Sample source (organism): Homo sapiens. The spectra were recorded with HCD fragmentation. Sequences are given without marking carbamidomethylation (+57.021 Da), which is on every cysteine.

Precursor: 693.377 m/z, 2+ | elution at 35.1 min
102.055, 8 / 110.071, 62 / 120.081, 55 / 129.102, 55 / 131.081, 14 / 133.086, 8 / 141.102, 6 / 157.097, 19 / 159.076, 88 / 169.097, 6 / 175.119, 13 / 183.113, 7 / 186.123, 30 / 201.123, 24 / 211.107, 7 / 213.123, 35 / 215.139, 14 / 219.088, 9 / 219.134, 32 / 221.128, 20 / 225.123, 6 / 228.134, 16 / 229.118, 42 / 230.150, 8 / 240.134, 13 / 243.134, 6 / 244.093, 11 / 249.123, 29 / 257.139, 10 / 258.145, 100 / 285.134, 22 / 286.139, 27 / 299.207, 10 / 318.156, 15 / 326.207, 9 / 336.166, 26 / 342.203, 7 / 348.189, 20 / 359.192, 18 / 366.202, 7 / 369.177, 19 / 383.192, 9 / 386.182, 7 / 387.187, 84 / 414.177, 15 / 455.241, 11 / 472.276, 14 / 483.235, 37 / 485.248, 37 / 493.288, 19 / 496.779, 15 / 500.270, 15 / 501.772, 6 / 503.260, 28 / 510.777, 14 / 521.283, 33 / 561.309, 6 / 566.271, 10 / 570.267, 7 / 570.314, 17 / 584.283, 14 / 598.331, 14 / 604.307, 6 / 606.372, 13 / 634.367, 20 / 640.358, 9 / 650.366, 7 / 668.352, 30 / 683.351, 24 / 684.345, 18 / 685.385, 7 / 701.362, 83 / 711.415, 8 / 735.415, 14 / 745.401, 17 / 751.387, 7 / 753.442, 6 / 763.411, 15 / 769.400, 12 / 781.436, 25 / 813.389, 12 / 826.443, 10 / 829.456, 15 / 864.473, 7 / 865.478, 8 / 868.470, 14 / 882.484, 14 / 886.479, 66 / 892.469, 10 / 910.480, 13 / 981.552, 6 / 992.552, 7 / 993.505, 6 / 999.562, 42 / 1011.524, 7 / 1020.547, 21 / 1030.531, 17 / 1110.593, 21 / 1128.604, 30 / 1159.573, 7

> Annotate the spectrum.
ion	m/z
y2	219.134
y3	366.202
y4	503.260
y5	604.307
y6	701.362
y7	829.456
y8	886.479
y9	999.562
y10	1128.604
b2	159.076
b3	258.145
b4	387.187
b5	500.270
b7	685.385
b10	1020.547
b10++	510.777
y2-H2O	201.123
y3-H2O	348.189
y4-H2O	485.248
y6-H2O	683.351
y8-H2O	868.470
y9-H2O	981.552
y10-H2O	1110.593
b3-H2O	240.134
b4-H2O	369.177
b9-H2O	865.478
b10-H2O++	501.772
a2	131.081
a3	230.150
a4	359.192
a5	472.276
a10	992.552
GV-CO internal	129.102
GV internal	157.097
GK internal	186.123
VE-H2O internal	211.107
EL-CO internal	215.139
FT-CO internal	221.128
EL-H2O internal	225.123
VE internal	229.118
EL internal	243.134
FT internal	249.123
HF-CO internal	257.139
HF internal	285.134
GVE internal	286.139
LGK internal	299.207
PTH-H2O internal	318.156
PTH internal	336.166
VEL internal	342.203
THF internal	386.182
PTHF internal	483.235
PTHFT internal	584.283
immonium E	102.055
immonium H	110.071
immonium F	120.081

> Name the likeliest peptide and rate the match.
TGVELGKPTHFTV
Estimated confidence: 99%
Competing matches: none

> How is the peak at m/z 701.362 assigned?
The m/z 701.362 peak is y6, meaning the last 6 residues (PTHFTV), charge 1+.

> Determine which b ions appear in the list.
b2, b3, b4, b5, b7 and b10.

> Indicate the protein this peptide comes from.
Filamin-A (FLNA, P21333), residues 885 to 897.

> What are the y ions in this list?
y2, y3, y4, y5, y6, y7, y8, y9 and y10.